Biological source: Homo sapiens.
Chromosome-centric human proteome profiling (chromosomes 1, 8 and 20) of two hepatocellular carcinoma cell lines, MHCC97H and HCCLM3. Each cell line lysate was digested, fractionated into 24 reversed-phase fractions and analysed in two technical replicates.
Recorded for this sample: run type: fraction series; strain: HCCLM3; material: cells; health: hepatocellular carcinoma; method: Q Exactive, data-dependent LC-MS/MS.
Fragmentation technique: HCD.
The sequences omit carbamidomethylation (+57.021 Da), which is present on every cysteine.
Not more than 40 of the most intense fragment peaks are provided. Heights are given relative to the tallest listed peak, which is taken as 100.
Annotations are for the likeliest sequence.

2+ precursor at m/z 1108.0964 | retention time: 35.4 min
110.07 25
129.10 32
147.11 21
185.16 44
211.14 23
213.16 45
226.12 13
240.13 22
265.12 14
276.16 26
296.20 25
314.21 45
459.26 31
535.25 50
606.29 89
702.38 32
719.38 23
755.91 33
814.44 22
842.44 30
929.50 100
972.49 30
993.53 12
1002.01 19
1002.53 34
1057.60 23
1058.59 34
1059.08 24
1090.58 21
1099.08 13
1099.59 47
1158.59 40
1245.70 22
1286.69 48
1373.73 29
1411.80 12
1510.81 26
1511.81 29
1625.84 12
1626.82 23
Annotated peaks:
110.07  imm(H)
129.10  y1-H2O
147.11  y1
185.16  a2
211.14  internal PL
213.16  b2
265.12  internal TY
276.16  y2
296.20  b3-H2O
314.21  b3
459.26  b4-H2O
535.25  y4
606.29  y5
719.38  y6
755.91  y13++
814.44  y7-H2O
842.44  b7
929.50  y8
1002.01  y17++
1057.60  y9
1099.08  precursor-H2O++
1099.59  precursor-NH3++
1158.59  b10
1286.69  b11
1373.73  y12
1510.81  y13
1511.81  y13 iso1
1625.84  y14
Putative peptide: VITYLDHSTQKPLIACVEK (confident)
Formula: C99H163N25O30S; Theoretical neutral mass: 2214.1718 Da; Bonds covered: 12 of 18; Protein match: Cullin-4A (CUL4A, Q13619); Position in protein: 274-292; Protein's organism: Homo sapiens